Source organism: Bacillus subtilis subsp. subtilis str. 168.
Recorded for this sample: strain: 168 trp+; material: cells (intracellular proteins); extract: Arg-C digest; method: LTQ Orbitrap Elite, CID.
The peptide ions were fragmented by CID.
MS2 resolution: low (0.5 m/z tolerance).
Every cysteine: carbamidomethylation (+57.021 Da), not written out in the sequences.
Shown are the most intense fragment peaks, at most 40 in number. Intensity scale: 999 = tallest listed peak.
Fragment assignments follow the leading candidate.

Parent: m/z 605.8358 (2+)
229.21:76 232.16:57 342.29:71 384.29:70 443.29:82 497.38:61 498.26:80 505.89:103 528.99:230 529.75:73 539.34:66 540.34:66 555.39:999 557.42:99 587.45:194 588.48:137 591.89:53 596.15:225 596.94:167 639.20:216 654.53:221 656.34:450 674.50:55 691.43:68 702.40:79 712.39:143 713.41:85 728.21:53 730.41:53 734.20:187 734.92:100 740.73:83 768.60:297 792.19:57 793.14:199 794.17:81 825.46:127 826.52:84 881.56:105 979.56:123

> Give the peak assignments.
232.16 (y2), 443.29 (b4), 505.89 (y9^2), 539.34 (b5-H2O), 555.39 (y5), 557.42 (b5), 654.53 (y6), 656.34 (b6), 768.60 (y7), 881.56 (y8), 979.56 (b9)

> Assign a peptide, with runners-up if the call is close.
AEELNVPLLGR
Chance of being right: 90%

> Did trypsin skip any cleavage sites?
Missed cleavages: none.

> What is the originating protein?
Iron-sulfur cluster carrier protein (salA, P50863), residues 299 to 309.